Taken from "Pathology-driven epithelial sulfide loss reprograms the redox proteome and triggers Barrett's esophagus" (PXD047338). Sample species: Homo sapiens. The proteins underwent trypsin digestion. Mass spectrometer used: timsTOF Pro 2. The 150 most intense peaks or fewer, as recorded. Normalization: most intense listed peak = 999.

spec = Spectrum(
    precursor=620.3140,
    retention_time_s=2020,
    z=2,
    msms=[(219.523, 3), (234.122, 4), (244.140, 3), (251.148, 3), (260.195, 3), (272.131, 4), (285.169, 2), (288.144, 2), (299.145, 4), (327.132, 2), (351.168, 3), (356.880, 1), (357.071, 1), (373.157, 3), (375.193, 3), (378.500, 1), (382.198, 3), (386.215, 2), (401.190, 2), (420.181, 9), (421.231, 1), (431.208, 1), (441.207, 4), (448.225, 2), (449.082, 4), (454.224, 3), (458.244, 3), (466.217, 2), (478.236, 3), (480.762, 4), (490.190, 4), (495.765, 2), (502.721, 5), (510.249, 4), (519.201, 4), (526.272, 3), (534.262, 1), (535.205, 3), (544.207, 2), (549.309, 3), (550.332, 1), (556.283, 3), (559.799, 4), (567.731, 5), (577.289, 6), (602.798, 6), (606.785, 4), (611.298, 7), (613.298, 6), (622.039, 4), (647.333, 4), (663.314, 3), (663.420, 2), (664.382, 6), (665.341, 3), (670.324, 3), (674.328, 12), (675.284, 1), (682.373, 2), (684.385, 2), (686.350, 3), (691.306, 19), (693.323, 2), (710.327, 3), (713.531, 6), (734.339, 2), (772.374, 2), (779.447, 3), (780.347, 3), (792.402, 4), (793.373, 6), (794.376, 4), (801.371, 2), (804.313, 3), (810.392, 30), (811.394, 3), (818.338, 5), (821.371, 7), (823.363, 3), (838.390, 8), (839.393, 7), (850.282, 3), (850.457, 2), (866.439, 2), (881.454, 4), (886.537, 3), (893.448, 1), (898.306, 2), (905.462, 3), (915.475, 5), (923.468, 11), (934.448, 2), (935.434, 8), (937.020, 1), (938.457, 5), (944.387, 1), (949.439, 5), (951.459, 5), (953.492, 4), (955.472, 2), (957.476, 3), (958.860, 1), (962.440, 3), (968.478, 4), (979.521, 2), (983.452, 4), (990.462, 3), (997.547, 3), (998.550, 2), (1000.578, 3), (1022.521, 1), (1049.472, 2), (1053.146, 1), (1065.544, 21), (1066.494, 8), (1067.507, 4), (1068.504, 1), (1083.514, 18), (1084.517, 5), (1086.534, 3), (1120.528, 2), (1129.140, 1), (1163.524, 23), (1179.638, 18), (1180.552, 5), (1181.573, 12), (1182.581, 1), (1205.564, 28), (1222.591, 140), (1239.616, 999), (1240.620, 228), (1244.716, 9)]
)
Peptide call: RQYENFINR
Conf.: 90%
Molecular formula: C54H82N18O16; Cleavages seen: 6 of 8; Protein: Periplakin (PPL, O60437); Residues: 253-261; Protein's organism: Homo sapiens; Neutral mass: 1238.613 Da; Residues the ladder does not order: E4-N5, N8-R9
Assignments:
mz,ion
272.131,y2-NH3
285.169,b2
431.208,b3-NH3
448.225,b3
478.236,y7^2
549.309,y4
611.298,p-H2O^2
691.306,b5
792.402,y6
810.392,a6
811.394,a6 isotope
821.371,b6-NH3
838.390,b6
839.393,b6 isotope
923.468,a7
934.448,b7-NH3
951.459,b7
955.472,y7
1066.494,y8-NH3
1083.514,y8
1084.517,y8 isotope
1239.616,p
1240.620,p isotope